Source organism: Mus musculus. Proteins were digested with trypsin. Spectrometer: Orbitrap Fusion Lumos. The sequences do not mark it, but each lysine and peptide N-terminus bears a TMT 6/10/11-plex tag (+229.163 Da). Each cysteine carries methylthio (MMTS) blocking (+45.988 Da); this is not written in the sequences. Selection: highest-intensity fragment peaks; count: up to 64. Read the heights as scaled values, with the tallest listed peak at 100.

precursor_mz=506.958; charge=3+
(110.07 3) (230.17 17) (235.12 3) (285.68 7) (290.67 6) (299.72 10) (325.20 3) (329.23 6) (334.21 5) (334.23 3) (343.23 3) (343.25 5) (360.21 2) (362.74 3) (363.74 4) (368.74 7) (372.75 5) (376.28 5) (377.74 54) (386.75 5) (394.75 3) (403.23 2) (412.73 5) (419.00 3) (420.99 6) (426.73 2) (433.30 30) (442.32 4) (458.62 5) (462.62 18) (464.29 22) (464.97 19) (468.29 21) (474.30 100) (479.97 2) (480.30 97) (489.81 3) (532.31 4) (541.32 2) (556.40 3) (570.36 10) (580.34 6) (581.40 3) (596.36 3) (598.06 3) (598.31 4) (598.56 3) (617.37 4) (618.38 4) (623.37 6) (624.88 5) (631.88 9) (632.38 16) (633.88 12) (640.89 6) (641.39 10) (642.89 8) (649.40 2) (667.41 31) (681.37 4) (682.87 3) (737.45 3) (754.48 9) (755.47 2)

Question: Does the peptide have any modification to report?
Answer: Affirmative: phosphorylation on S5.

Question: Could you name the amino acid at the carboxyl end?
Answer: K = lysine.

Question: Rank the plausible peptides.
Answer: LVRSS[Phospho]PHGK
Probability correct: 0.90
Close rivals: LVRS[Phospho]SPHGK, 0.10
Localization is not certain.

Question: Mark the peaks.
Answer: imm(H) (110.07), intact tag (230.17), int(PH) (235.12), y3 2+ (285.68), b3 2+ (299.72), y4 2+ (334.21), b4-H2O 2+ (334.23), b4 2+ (343.23), b1 (343.25), y1 (376.28), b5-H3PO4 2+ (377.74), b5 2+ (426.73), y2 (433.30), b2 (442.32), parent-H3PO4 3+ (474.30), y3 (570.36), b3-NH3 (581.40), y4-H2O (649.40), y4 (667.41), b5-H3PO4 (754.48)